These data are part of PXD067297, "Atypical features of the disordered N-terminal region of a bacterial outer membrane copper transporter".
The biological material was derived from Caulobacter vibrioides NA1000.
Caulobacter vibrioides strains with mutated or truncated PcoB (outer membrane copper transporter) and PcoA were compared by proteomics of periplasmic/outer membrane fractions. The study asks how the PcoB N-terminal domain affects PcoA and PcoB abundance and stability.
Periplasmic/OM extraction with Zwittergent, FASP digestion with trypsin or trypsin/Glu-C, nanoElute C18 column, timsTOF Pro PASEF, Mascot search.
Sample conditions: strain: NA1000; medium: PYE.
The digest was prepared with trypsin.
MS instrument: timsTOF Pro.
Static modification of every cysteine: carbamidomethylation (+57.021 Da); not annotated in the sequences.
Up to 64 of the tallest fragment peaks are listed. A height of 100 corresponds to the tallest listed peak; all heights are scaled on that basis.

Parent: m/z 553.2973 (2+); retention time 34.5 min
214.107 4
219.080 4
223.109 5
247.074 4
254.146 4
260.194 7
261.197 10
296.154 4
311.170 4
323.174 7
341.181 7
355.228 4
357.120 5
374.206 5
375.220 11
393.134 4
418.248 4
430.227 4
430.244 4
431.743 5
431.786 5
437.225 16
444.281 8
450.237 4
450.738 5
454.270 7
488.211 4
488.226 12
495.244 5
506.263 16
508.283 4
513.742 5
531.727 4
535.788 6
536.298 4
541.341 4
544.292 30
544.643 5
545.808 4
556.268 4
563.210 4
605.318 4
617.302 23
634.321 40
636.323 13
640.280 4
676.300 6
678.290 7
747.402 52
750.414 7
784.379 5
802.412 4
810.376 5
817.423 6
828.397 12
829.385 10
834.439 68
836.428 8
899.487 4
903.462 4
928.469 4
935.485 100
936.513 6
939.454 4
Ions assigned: y2 +IK (260.194), y3 +D (375.220), y4 +M (506.263), y5 +Q (634.321), y6 +L (747.402), y6++ (374.206), y7 +S (834.439), y8 +T (935.485), y5-NH3 (617.302), b3-H2O (254.146), b4-H2O (341.181), b5-H2O (454.270), b8-H2O (828.397), b8-NH3 (829.385), p-H2O++ (544.292), internal MD-CO (219.080), internal MD (247.074), internal TSLQ (430.227)
Rank 1: GLTSLQMDIK
Estimated probability: 99%
Modifications: none
Error: -4.4 ppm
Explained intensity: 61%
Source protein: Polyribonucleotide nucleotidyltransferase (pnp, B8GWZ0)
Location: 503-512
Species: Caulobacter vibrioides
Precursor neutral mass: 1104.580 Da
Stretches of unproven order: G1-L2, I9-K10